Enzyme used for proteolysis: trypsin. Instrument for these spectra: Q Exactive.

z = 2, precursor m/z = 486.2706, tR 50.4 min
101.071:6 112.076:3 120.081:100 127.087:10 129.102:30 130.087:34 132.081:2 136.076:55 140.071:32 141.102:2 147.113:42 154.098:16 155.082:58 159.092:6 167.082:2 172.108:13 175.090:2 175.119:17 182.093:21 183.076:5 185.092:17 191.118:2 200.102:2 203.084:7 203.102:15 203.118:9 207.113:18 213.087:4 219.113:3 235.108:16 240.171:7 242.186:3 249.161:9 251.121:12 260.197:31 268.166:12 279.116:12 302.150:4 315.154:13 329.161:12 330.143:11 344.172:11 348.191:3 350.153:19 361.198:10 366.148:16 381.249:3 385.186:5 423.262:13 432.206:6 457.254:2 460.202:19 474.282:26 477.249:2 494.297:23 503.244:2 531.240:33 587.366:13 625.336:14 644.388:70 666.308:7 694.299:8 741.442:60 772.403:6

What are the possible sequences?
* ETPGILWR (99%)

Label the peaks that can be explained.
* 644.39 = y5
* 741.44 = y6
* 474.28 = y3
* 175.12 = y1
* 203.10 = a2
* 587.37 = y4
* 268.17 = PGI internal
* 344.17 = y2-NH3
* 361.20 = y2
* 159.09 = W immonium
* 213.09 = b2-H2O
* 381.25 = PGIL internal
* 457.25 = y3-NH3
Likely interfering peptide: QAFMAYLK (2+), giving y1 147.11, b2 200.10, y2 260.20, y3 423.26, y4 494.30, y5 625.34, y6 772.40